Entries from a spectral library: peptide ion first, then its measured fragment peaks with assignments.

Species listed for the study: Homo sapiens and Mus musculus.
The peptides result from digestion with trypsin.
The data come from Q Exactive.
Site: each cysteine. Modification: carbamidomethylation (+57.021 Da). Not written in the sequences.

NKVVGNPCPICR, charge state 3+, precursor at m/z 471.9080
101.071 4
102.055 4
114.043 4
115.087 30
116.071 8
127.087 4
129.102 19
133.043 6 imm(C(cam))
143.082 5
147.113 4
158.092 4 y1-NH3
161.092 7
167.081 3
171.076 7
175.090 3
175.119 23 y1
183.149 5
187.107 4
189.087 5
225.098 3
226.118 4 b2-NH3
230.095 15 int. PC-CO
243.109 4
243.145 4 b2
258.090 10 int. PC
272.172 5
273.147 6 y4 2+
294.671 6
318.123 6 y2-NH3
335.149 5 y2
338.182 4
342.218 6 b3
355.203 7 b7 2+
373.219 3
378.198 5
401.688 11 y6 2+
415.216 4
441.186 5
441.282 5 b4
443.235 3
448.235 5 y3
450.188 5
460.251 4
463.199 4
463.258 14
484.327 4
491.279 4
496.251 6
498.304 4 b5
523.303 4
528.262 5 y4-NH3
545.286 100 y4
567.327 4
578.293 4
588.335 15
595.320 19 b6-NH3
612.350 14 b6
623.350 4
624.354 10
705.317 9 y5
717.415 3
741.317 4
753.397 12
802.371 5 y6
Certainty: very high

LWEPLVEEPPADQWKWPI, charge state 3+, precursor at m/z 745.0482
159.091 36 imm(W)
169.133 6
170.059 6
173.129 7
175.119 7
178.053 13
183.149 17
185.164 8
187.086 9
187.142 7
195.014 18
201.123 8
210.025 13
211.144 24 y2-H2O
229.117 11
229.154 100 y2
244.093 8
259.092 5
266.150 7 int. PPA
272.175 24 a2
294.179 6
300.171 27 b2
310.212 16 int. PLV
315.180 6
316.130 5
378.984 17
380.981 8
381.176 14 int. PPAD
393.250 9
398.203 12
401.938 7
415.234 17 y3
421.244 6
429.214 10 b3
439.256 18 int. EPLV
509.236 10 int. PPADQ
543.328 7 y4
558.262 6
568.295 24 int. PLVEE
598.254 6
619.318 21 y10 2+
639.350 9 b5
653.373 5
667.319 5
681.385 8
695.313 9 int. PPADQW
712.372 6
726.344 6
738.411 11 b6
815.387 5
821.790 7
822.444 6
823.406 25
867.458 9 b7
894.426 7
912.434 9
972.505 5
991.474 16
994.521 5
996.504 15 b8
1009.487 19
1140.580 7 y9
1237.628 13 y10
1239.619 5
Certainty: very high

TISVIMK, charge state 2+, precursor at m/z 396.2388
56.050 11
60.045 1 imm(S)
61.011 3
68.101 3
69.071 2
70.066 28
71.086 2
72.081 7 imm(V)
74.061 13 a1
84.045 5
84.081 12 imm(K-NH3)
85.011 1
86.097 43 imm(L/I)
101.071 11
102.055 3
104.053 13 imm(M)
105.034 1
110.071 5
120.081 4
127.087 1
129.102 22 y1-H2O
130.066 1
130.086 5 y1-NH3
136.076 5
142.123 4
143.118 6
147.113 13 y1
149.023 2
159.112 3 int. SV-CO
169.134 3
175.090 2
175.119 3
185.165 1
187.108 10 int. SV
187.144 100 a2
191.117 1
199.107 1
201.123 1 int. IS
215.139 9 b2
217.137 2 int. IM-CO
221.939 1
221.961 26
227.102 2
239.971 17
245.132 1 int. IM
255.169 2
260.142 2 y2-H2O
266.958 4
278.023 13
278.122 1
278.153 23 y2
282.182 1 int. ISV-H2O
296.034 5
300.191 18 int. ISV
304.173 2
310.663 3
318.168 1
340.024 2
391.237 10 y3
431.228 2
490.302 2 y4
523.274 1
538.273 2
577.337 22 y5
Certainty: very high

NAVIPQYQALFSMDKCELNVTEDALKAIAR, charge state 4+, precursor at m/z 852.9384
257.160 14 a3
267.144 5 b3-H2O
268.128 8 b3-NH3
284.196 3 int. AVI
285.155 100 b3
389.181 10 int. PQY
398.239 10 b4
430.277 8 y4
517.241 9 int. PQYQ
544.307 4 y10 2+
558.372 7 y5
588.273 9 int. PQYQA
673.360 3
701.361 9 int. PQYQAL
742.490 7 y7
749.875 3
753.626 8
753.880 19
754.135 13
799.844 4
815.416 4
848.429 6 precursor-H2O 4+
856.893 3
857.515 7 y8
900.982 8
913.423 4
915.991 5 y16 2+
916.484 8 y16 2+ iso1
929.476 6 y24 3+
929.799 10
950.501 4
966.477 6
972.486 6
986.564 10 y9
987.555 4
992.822 4
994.026 6
998.826 8
1004.508 49 y26 3+
1005.807 7
1042.204 9 y27 3+
1042.535 20 y27 3+ iso1
1044.553 7
1045.540 4
1066.493 3
1082.540 11 y19 2+
1087.609 31 y10
1102.056 6
1156.073 14 y20 2+
1166.094 31
1186.668 7 y11
1212.615 10 y21 2+
1223.135 5
1248.147 12 y22 2+
1300.725 13 y12
1303.655 6 y23-NH3 2+
1312.168 8 y23 2+
1385.685 5
1393.704 14 y24 2+
1394.193 31
1413.797 5 y13
1449.724 3
1457.723 4 y25 2+
1702.890 3 y15
Certainty: very high